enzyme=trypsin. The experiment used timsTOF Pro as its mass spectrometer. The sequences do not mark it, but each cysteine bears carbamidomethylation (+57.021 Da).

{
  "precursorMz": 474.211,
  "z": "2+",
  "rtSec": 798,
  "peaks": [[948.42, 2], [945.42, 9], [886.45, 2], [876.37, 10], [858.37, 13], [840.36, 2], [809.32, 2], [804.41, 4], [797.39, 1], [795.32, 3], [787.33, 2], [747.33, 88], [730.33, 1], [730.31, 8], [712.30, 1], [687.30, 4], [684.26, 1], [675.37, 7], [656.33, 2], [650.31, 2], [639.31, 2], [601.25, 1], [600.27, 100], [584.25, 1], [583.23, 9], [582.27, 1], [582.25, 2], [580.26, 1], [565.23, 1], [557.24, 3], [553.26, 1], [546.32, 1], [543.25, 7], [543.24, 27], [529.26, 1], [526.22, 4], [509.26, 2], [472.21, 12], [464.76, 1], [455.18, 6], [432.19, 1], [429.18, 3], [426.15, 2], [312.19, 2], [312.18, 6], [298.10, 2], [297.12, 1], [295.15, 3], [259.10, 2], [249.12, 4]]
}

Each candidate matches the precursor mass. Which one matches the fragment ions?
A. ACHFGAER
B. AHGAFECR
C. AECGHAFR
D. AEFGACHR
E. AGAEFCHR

Chosen: D (AEFGACHR).

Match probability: 0.99
Labelled peaks:
* 312.18 = y2
* 472.21 = y3
* 543.25 = y4
* 600.27 = y5
* 747.33 = y6
* 876.37 = y7
* 295.15 = y2-NH3
* 455.18 = y3-NH3
* 526.22 = y4-NH3
* 583.23 = y5-NH3
* 730.31 = y6-NH3
* 858.37 = y7-H2O
* 298.10 = internal-CH
* 426.15 = internal-GACH